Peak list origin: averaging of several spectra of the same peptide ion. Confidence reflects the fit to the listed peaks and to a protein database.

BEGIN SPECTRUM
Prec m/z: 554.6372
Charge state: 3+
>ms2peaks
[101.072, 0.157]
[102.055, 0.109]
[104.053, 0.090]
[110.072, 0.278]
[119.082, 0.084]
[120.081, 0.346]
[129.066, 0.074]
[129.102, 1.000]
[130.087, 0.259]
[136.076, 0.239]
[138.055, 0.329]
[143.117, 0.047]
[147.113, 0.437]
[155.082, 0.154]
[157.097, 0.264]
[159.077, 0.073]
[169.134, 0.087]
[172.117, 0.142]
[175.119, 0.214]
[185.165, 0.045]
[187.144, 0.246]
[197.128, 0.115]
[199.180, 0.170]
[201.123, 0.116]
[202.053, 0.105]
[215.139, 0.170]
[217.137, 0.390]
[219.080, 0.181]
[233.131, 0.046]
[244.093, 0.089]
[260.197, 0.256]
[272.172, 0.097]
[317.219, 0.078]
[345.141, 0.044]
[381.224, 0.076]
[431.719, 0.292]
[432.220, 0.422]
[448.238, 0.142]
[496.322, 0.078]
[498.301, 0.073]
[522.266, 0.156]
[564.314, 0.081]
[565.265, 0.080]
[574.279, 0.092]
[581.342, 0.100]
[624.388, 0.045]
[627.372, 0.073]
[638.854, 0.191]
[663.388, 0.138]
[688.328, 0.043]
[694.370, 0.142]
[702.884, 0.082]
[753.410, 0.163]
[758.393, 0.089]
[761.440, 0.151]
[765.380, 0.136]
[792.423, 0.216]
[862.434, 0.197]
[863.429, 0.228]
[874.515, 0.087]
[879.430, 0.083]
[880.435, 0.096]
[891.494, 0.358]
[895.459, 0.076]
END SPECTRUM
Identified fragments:
147.113 y1 +K
260.197 y2 +L
496.322 y4 +HV
624.388 y5 +Q
761.440 y6 +H
381.224 y6^2
874.515 y7 +L
581.342 y10^2 +SSL
638.854 y11^2 +D
702.884 y12^2 +Q
753.410 y13^2 +T
157.097 b1 +[Carbamyl]-L
758.393 b13^2
130.087 y1-17
694.370 y12-17^2
129.102 a1
345.141 int TQD
101.072 Q immonium
110.072 H immonium
ID: [Carbamyl]-LTQDSSLLHQHVLK (high, 99%)
Mods: carbamylation on the N-terminus | Chemical formula: C72H120N22O23 | Matched intensity: 36% | Backbone bonds with an ion: 10 of 13 | Species: Escherichia coli

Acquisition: Derived from Escherichia coli. MS2 fragmentation method: HCD.